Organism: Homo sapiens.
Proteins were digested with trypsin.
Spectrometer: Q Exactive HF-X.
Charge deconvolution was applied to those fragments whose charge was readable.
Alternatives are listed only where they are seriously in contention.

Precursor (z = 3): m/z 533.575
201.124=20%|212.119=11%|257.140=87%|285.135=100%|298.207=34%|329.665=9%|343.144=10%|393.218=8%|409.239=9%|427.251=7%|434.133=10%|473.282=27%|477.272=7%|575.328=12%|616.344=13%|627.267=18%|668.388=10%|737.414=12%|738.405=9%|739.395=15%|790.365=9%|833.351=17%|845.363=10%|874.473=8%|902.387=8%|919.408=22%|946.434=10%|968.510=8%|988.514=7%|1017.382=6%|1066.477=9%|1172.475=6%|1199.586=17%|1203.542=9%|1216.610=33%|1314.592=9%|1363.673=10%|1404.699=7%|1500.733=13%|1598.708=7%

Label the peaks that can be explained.
a2: 257.140
b2: 285.135
y2: 298.207
internal-PMN: 343.144
y3-H2O: 409.239
y3: 427.251
b5: 627.267
y5: 668.388
y6-H3PO4: 737.414
b7-H3PO4: 833.351
y7-H3PO4: 874.473
b8-H3PO4: 946.434
y8-H3PO4: 988.514
b9: 1172.475
b10-H3PO4: 1203.542
y10-H3PO4: 1216.610
y10: 1314.592
y11-H3PO4: 1363.673
precursor: 1598.708

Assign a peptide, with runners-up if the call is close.
HFPMNHS[Phospho]LQEFK[Label:2H(4)]
Confidence: very high, 99%

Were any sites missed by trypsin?
No.

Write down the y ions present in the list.
y2, y3, y5 and y10.

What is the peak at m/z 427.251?
m/z 427.251 is y3: the last 3 residues (EFK), charge 1+.